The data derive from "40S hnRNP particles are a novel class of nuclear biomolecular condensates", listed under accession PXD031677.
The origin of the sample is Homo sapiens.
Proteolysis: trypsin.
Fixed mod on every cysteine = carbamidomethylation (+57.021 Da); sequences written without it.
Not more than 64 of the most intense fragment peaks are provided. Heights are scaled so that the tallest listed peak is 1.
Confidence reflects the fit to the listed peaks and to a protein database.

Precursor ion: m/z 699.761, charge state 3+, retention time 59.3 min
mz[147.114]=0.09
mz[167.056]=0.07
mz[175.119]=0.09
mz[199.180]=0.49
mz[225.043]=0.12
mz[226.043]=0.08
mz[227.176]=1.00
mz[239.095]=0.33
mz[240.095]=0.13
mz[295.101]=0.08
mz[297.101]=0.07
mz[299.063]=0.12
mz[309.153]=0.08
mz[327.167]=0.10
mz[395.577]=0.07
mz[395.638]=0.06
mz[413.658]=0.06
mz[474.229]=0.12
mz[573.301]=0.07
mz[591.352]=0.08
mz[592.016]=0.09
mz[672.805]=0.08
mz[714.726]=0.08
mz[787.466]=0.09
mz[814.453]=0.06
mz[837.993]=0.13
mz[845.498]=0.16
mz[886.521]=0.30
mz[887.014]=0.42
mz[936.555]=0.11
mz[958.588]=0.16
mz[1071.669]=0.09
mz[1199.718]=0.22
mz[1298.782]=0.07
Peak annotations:
  147.11 y1
  199.18 a2
  227.18 b2
  309.15 PTQ-H2O internal
  327.17 PTQ internal
  474.23 PTQF internal
  573.30 PTQFV internal
  591.35 y12-H2O 2+
  787.47 y15 2+
  837.99 y16 2+
  845.50 y8
  886.52 y17 2+
  958.59 y9
  1071.67 y10
  1199.72 y12
  1298.78 y13
Proposed peptide: ILVPTQFVGAIIGKEGLTIK
ID confidence: 99%
Next best: none in contention
Formula: C99H169N23O26
Matched intensity: 61%
Cleavages seen: 10 of 19
From protein: Insulin-like growth factor 2 mRNA-binding protein 2 (IGF2BP2, Q9Y6M1)
Organism: Homo sapiens
Measured neutral mass: 2096.261 Da